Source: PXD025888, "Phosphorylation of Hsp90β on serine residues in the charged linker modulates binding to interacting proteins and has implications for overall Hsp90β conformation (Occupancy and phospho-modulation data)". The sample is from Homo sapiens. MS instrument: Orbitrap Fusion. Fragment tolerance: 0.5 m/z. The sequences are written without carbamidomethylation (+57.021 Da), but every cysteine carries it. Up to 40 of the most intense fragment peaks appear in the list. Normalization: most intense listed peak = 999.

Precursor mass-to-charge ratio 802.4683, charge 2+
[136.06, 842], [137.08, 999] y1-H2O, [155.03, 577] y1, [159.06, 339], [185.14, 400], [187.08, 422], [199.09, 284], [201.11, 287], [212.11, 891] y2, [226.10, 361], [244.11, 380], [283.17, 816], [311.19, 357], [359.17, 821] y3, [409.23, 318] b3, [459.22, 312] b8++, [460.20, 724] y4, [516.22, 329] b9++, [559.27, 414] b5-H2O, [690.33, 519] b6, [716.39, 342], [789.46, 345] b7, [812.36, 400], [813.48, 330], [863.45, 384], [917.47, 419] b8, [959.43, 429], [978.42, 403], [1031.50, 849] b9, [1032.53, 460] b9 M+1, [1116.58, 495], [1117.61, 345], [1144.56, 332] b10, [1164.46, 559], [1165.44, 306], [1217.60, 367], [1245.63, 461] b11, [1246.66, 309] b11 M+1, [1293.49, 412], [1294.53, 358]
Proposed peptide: LER[+10.0083]PAIVQNITFGK[+8.0142] - secure
Modified residues: a heavy SILAC label on R3 and a heavy SILAC label on K14
Chemical formula: C60[13C]12H120N14[15N]6O20
Theoretical neutral mass: 1602.9212 Da
Error: +0.5 ppm
Intensity explained: 49%
From protein: Muskelin (MKLN1, Q9UL63)
Position in protein: 62-75
Species: Homo sapiens
Neutral mass: 1602.922 Da
Order not fixed by the main ion series: L1-R3, P4-I6